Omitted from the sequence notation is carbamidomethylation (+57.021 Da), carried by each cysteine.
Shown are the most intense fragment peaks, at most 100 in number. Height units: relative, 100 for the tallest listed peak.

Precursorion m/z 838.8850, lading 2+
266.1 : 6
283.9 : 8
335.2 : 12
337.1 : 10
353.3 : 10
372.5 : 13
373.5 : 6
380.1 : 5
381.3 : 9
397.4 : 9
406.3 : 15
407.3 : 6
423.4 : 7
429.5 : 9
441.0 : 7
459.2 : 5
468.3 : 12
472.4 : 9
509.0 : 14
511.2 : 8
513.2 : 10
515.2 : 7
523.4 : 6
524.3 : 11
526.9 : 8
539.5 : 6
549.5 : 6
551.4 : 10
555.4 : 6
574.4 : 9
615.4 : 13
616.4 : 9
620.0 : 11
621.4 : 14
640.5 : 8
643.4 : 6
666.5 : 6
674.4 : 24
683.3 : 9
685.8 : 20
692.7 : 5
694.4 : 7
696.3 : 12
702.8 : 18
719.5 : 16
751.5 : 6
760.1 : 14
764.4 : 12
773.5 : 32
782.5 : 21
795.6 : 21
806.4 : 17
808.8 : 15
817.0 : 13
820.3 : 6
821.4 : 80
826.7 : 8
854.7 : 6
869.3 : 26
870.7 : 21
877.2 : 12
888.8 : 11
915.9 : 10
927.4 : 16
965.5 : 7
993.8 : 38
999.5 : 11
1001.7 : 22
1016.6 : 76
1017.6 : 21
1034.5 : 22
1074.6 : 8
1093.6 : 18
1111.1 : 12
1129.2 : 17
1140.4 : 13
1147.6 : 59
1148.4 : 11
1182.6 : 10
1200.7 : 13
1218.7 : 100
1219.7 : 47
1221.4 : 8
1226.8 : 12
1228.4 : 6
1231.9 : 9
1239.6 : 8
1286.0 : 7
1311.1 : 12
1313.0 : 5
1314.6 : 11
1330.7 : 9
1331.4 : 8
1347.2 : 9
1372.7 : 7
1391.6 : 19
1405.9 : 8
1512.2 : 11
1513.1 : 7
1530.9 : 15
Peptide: ASNGEAMFSSEGYKAK
Certainty: 0.99
Other candidates: none close
Calculated monoisotopic mass: 1675.7512 Da; Cleavages seen: 6 of 15; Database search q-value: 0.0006; Source protein: DUF1508 domain-containing protein (E0H31_32100, A0A4R0BNE4); Neutral mass: 1675.755 Da
Matched peaks:
b5: 459.2
y9^2+: 509.0
b6-17: 513.2
y10^2+: 574.4
b7-18: 643.4
y12^2+: 674.4
y14^2+: 760.1
y7: 782.5
b10-17: 965.5
y9-17: 999.5
y9: 1016.6
y9 isotope: 1017.6
y10: 1147.6
y11-18: 1200.7
y11: 1218.7
y11 isotope: 1219.7
b13-17: 1314.6
y12-17: 1330.7

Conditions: Sample conditions: material: root nodule bacteroids. Protease: trypsin. The instrument in this experiment was LTQ Orbitrap; ions were fragmented by CID. Fragment tolerance: 0.5 m/z.